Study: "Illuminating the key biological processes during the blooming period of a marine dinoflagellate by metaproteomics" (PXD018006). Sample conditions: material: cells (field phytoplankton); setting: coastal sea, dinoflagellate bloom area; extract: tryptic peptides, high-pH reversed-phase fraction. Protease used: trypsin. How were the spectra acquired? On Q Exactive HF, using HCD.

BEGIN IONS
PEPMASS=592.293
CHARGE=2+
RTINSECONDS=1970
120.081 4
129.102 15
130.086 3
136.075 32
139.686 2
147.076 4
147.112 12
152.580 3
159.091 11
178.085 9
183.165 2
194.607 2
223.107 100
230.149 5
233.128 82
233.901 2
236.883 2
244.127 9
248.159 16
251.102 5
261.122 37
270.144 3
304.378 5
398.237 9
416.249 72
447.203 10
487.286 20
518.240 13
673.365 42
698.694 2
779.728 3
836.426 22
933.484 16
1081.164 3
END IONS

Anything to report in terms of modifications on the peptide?
No modification to report.

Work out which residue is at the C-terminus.
Lysine (K)

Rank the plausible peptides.
SYPYWAPATK
Conf.: very strong, 99%

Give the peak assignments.
y1+ = 147.112, y2+ = 248.159, y4+ = 416.249, y5+ = 487.286, y6+ = 673.365, y7+ = 836.426, y8+ = 933.484, b2+ = 251.102, y1-H2O+ = 129.102, y1-NH3+ = 130.086, y2-H2O+ = 230.149, y4-H2O+ = 398.237, a2+ = 223.107, int(YP-CO) = 233.128, int(YP) = 261.122, int(PAT) = 270.144, int(PYW) = 447.203, int(PYWA) = 518.240, Imm-Y = 136.075, Imm-W = 159.091

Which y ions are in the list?
y1, y2, y4, y5, y6, y7 and y8.

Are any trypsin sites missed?
Count: 0.

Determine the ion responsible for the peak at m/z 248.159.
The identity of the m/z 248.159 peak is y2+: the last 2 residues (TK), charge 1+.